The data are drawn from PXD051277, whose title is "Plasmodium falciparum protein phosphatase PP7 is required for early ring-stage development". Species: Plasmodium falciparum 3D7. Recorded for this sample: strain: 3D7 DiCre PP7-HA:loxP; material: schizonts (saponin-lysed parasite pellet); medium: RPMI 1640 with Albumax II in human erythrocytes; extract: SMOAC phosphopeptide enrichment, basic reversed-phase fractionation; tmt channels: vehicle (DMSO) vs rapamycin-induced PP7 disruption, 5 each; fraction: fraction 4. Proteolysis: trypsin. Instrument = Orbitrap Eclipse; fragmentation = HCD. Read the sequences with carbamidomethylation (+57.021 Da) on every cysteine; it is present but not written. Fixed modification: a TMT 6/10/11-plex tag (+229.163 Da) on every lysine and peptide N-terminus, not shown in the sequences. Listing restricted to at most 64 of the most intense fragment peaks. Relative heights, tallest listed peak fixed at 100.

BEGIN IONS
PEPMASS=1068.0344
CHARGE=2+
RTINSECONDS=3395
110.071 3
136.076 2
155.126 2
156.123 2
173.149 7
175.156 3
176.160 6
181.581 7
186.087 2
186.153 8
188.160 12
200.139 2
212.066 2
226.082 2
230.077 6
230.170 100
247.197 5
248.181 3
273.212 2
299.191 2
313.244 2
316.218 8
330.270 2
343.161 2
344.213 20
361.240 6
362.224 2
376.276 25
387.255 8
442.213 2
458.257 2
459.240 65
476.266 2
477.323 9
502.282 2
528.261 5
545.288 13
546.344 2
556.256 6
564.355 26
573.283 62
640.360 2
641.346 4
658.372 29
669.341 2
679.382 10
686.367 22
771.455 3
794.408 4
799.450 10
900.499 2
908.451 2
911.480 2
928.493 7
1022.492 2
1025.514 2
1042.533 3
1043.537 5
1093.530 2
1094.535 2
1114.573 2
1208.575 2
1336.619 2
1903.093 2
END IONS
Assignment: NDNILENANNDDSTK, 99%
Formula: C81[13C]8H145N23[15N]2O35; Taxon: Plasmodium falciparum; Neutral mass: 2134.054 Da; Specificity: one end was not made by the enzyme
Peaks accounted for: int. NA at 186.087, int. DN at 230.077, intact tag at 230.170, a1 at 316.218, int. DNI at 343.161, b1 at 344.213, y1 at 376.276, b2-NH3 at 442.213, b2 at 459.240, y2 at 477.323, a3 at 545.288, y3-H2O at 546.344, b3-NH3 at 556.256, y3 at 564.355, b3 at 573.283, a4 at 658.372, b4-NH3 at 669.341, y4 at 679.382, b4 at 686.367, a5 at 771.455, y5 at 794.408, b5 at 799.450, a6 at 900.499, y6 at 908.451, b6 at 928.493, y7 at 1022.492, b7-NH3 at 1025.514, b7 at 1042.533, y8 at 1093.530, y8 13C at 1094.535, y10 at 1336.619